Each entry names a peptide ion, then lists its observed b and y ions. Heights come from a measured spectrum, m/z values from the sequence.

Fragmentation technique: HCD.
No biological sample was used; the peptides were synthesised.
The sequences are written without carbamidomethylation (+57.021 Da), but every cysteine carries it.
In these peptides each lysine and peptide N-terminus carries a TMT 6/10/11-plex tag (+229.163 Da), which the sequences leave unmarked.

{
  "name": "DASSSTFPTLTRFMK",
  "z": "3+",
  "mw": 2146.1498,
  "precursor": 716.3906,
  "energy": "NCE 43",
  "mz_values": [345.20, 376.28, 416.23, 503.27, 507.32, 590.30, 611.86, 654.38, 677.33, 778.38, 866.47, 911.53, 925.45, 1222.72, 1369.79],
  "intensity_values": [75, 100, 31, 29, 29, 26, 6, 36, 40, 40, 4, 5, 21, 19, 6],
  "ann": ["b1", "y1", "b2", "b3", "y2", "b4", "y8 2+", "y3", "b5", "b6", "y13 2+", "y5", "b7", "y8", "y9"]
}

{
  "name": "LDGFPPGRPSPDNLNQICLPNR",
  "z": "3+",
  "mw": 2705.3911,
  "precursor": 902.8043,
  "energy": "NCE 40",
  "mz_values": [175.12, 343.25, 386.21, 458.28, 499.30, 515.30, 535.30, 659.33, 662.37, 733.39, 759.42, 772.41, 790.41, 846.95, 897.46, 900.47, 903.97, 968.00, 1014.51, 1023.02, 1104.56, 1125.07, 1127.60, 1241.64, 1637.81],
  "intensity_values": [78, 86, 36, 95, 13, 68, 15, 20, 100, 31, 12, 22, 17, 13, 8, 11, 16, 11, 30, 11, 13, 27, 13, 52, 20],
  "ann": ["y1", "b1", "y3", "b2", "y4", "b3", "b8 2+", "y5", "b4", "b12 2+", "b5", "y6", "b13 2+", "b14 2+", "y15 2+", "y7", "b15 2+", "b16 2+", "y8", "y18 2+", "b18 2+", "y20 2+", "y9", "y10", "y14"]
}

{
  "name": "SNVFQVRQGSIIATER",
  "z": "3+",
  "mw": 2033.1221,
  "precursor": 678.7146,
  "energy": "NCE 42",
  "mz_values": [175.12, 304.16, 317.20, 405.21, 431.25, 476.25, 530.31, 530.81, 565.82, 589.33, 615.35, 623.35, 666.86, 677.38, 679.38, 702.41, 723.41, 752.92, 779.95, 789.45, 802.45, 805.44, 815.47, 846.47, 859.47, 865.99, 904.51, 930.51, 974.53],
  "intensity_values": [100, 6, 16, 8, 36, 15, 62, 8, 3, 11, 2, 6, 33, 32, 45, 5, 25, 3, 12, 9, 6, 23, 6, 20, 5, 2, 9, 10, 14],
  "ann": ["y1", "y2", "b1", "y3", "b2", "y4", "b3", "b7 2+", "y10 2+", "y5", "y11 2+", "b9 2+", "b10 2+", "b4", "y12 2+", "y6", "b11 2+", "y13 2+", "b12 2+", "y7", "y14 2+", "b5", "b13 2+", "y8", "y15 2+", "b14 2+", "b6", "b15 2+", "y9"]
}

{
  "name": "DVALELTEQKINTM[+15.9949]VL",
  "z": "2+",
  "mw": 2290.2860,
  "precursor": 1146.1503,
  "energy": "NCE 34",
  "mz_values": [231.17, 345.20, 444.27, 515.30, 628.39, 757.43, 793.46, 850.01, 870.51, 907.03, 957.55, 971.56, 1031.07, 1080.60, 1100.60, 1228.66, 1585.92],
  "intensity_values": [9, 100, 63, 94, 58, 81, 73, 44, 40, 63, 54, 17, 10, 11, 17, 16, 5],
  "ann": ["y2", "b1", "b2", "b3", "b4", "b5", "b10 2+", "b11 2+", "b6", "b12 2+", "b13 2+", "b7", "b14 2+", "b15 2+", "b8", "b9", "b10"]
}

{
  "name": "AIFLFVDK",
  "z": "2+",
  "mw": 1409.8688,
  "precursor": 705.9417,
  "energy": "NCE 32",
  "mz_values": [301.21, 376.28, 414.29, 491.30, 561.36, 590.37, 674.44, 737.44, 821.51, 850.52, 920.58, 997.59, 1035.61, 1110.68],
  "intensity_values": [59, 100, 63, 25, 43, 25, 37, 32, 16, 17, 9, 24, 24, 12],
  "ann": ["b1", "y1", "b2", "y2", "b3", "y3", "b4", "y4", "b5", "y5", "b6", "y6", "b7", "y7"]
}

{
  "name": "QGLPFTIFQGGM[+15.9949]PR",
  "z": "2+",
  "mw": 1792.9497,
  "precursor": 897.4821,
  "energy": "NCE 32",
  "mz_values": [175.12, 272.17, 358.23, 415.25, 528.33, 533.25, 625.39, 661.31, 772.46, 808.38, 873.50, 921.46, 986.59, 1022.51, 1133.66, 1169.58, 1261.71, 1266.63, 1318.74, 1375.76, 1379.71, 1436.74, 1522.79],
  "intensity_values": [4, 9, 35, 41, 100, 2, 2, 2, 7, 4, 10, 2, 10, 2, 5, 1, 4, 23, 1, 3, 1, 5, 2],
  "ann": ["y1", "y2", "b1", "b2", "b3", "y5", "b4", "y6", "b5", "y7", "b6", "y8", "b7", "y9", "b8", "y10", "b9", "y11", "b10", "b11", "y12", "y13", "b12"]
}

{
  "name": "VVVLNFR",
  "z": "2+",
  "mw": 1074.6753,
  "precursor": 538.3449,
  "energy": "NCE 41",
  "mz_values": [175.12, 322.19, 329.24, 428.31, 436.23, 527.38, 549.31, 640.46, 648.38, 747.45, 754.50],
  "intensity_values": [79, 11, 58, 79, 5, 100, 13, 51, 18, 41, 33],
  "ann": ["y1", "y2", "b1", "b2", "y3", "b3", "y4", "b4", "y5", "y6", "b5"]
}

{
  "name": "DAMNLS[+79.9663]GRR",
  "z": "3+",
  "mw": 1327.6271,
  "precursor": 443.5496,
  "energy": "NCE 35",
  "mz_values": [166.11, 175.12, 194.62, 331.22, 345.20, 388.24, 416.23, 547.27, 661.32, 774.40],
  "intensity_values": [9, 59, 15, 2, 27, 16, 100, 56, 43, 2],
  "ann": ["y2 2+", "y1", "y3 2+", "y2", "b1", "y3", "b2", "b3", "b4", "b5"]
}